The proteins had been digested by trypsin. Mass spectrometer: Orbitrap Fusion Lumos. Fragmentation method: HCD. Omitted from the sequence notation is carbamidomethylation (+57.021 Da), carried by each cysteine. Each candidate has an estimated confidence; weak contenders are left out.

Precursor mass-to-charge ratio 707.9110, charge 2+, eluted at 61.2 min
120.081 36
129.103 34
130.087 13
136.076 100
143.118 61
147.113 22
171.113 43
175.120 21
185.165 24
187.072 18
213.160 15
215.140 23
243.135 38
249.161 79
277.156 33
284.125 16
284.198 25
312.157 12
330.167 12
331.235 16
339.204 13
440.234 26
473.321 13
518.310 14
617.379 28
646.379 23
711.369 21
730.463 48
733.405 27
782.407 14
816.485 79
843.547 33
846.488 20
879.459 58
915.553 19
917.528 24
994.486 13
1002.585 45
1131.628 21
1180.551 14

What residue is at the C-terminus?
Lysine (K).

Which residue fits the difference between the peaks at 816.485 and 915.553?
That is a gap of 99.068, so it matches valine (V) (residue mass 99.068).

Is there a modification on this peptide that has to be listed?
The answer is no.

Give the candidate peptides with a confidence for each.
{"AVLESVGITDVLAK": "very high, 99%"}

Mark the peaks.
816.485 y8, 143.118 a2, 1002.585 y10, 171.113 b2, 129.103 y1-18, 284.198 b3, 646.379 y6, 147.113 y1, 1131.628 y11, 915.553 y9, 331.235 y3, 130.087 y1-17, 330.167 int(LES), 312.157 int(LES-18)
Likely interfering peptide: APHLVVILVGEDPASQSYVK (3+, m/z 708.06): 518.310 b5, 617.379 b6, 711.369 y6, 730.463 b7, 782.407 y7, 843.547 b8, 879.459 y8, 994.486 y9, 1180.551 y11